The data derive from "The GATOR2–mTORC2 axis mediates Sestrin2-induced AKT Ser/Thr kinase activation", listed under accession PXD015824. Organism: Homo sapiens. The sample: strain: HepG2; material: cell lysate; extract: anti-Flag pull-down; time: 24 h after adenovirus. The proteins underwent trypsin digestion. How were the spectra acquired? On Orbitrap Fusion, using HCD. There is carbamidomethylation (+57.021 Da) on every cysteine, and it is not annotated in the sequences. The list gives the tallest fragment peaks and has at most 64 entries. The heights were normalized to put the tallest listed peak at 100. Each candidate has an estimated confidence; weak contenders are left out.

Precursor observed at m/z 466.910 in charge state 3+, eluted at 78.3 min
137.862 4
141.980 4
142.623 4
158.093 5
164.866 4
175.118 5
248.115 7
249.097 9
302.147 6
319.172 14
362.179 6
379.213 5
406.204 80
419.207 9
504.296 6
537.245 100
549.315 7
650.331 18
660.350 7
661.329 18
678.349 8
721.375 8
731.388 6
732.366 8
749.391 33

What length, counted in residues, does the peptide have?
Its length is 13 residues.

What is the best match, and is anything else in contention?
QHLGLEALMSSGR, 99%

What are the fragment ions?
y1-NH3: 158.093
y1: 175.118
b2-H2O: 248.115
b2-NH3: 249.097
y3-NH3: 302.147
y3: 319.172
b3-NH3: 362.179
b3: 379.213
y4: 406.204
b4-NH3: 419.207
y5: 537.245
b5: 549.315
y6: 650.331
b6-H2O: 660.350
b6-NH3: 661.329
b6: 678.349
y7: 721.375
b7-H2O: 731.388
b7-NH3: 732.366
b7: 749.391

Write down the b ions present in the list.
b3, b5, b6 and b7.

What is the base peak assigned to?
m/z 537.245 corresponds to y5, i.e. the last 5 residues (MSSGR), charge 1+.

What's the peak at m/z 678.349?
The peak at m/z 678.349 is b6: the first 6 residues (QHLGLE), charge 1+.